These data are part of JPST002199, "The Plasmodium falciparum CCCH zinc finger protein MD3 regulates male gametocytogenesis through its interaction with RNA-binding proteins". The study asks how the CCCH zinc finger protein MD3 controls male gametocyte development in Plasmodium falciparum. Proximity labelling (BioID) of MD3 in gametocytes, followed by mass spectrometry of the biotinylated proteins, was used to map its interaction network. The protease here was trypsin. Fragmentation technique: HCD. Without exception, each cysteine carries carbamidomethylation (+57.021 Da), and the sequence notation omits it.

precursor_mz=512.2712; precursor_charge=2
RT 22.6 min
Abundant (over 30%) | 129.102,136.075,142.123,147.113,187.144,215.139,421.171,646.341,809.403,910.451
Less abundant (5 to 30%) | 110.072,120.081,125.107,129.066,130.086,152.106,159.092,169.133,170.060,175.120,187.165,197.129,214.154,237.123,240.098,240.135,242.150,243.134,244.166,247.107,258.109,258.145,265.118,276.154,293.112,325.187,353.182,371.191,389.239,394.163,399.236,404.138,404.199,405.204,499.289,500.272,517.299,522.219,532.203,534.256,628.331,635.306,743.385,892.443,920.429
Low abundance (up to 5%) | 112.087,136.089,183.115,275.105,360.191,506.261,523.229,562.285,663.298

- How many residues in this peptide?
  The peptide is 8 residues long.

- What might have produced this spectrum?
  - LTYEQIEK (99%)

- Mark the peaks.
  129.10 is y1-H2O, 130.09 is y1-NH3, 136.08 is immonium Y, 147.11 is y1, 187.14 is a2, 197.13 is b2-H2O, 214.15 is internal QI-CO, 215.14 is b2, 237.12 is internal TY-CO, 240.10 is internal EQ-H2O, 242.15 is internal QI, 243.13 is internal IE, 247.11 is internal TY-H2O, 258.11 is internal EQ, 258.15 is y2-H2O, 265.12 is internal TY, 276.15 is y2, 293.11 is internal YE, 353.18 is internal EQI-H2O, 360.19 is b3-H2O, 371.19 is internal EQI, 389.24 is y3, 394.16 is internal TYE, 405.20 is y6++, 421.17 is internal YEQ, 499.29 is y4-H2O, 500.27 is y4-NH3, 517.30 is y4, 522.22 is internal TYEQ, 534.26 is internal YEQI, 628.33 is y5-H2O, 635.31 is b5, 646.34 is y5, 809.40 is y6, 892.44 is y7-H2O, 910.45 is y7

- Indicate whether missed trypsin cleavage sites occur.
  Zero.

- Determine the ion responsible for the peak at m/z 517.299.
  m/z 517.299 is due to y4, that is, the last 4 residues (QIEK), charge 1+.